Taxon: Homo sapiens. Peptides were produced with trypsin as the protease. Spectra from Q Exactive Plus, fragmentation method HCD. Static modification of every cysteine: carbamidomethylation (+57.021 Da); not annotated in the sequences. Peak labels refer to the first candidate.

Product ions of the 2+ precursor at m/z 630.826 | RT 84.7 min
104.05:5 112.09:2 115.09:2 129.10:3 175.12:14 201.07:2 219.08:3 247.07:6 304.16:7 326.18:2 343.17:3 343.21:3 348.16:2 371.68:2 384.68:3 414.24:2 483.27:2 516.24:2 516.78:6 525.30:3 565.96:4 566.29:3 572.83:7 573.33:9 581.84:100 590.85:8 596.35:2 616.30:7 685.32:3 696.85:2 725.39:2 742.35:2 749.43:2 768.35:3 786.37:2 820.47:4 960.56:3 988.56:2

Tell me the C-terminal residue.
Residue: arginine (R).

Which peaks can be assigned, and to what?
{"y1 +R": 175.12, "y3 +PA": 343.21, "y4 +A": 414.24, "y3-NH3": 326.18, "y5-H3PO4": 483.27, "y6-H3PO4": 596.35, "y7-H3PO4": 725.39, "y10-H3PO4(2+)": 525.30, "b7-H3PO4": 749.43, "b8-H3PO4": 820.47, "b10-H3PO4": 988.56, "precursor-H3PO4(2+)": 581.84, "imm R-NH3": 112.09}

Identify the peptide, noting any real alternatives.
- LPARELS[Phospho]APAR, probability 0.99

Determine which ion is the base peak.
The ion precursor-H3PO4(2+) accounts for m/z 581.84: the whole peptide after loss of phosphoric acid.

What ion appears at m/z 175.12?
m/z 175.12 is identified as y1, representing the last residue (R), charge 1+.

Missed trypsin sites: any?
1: after R4.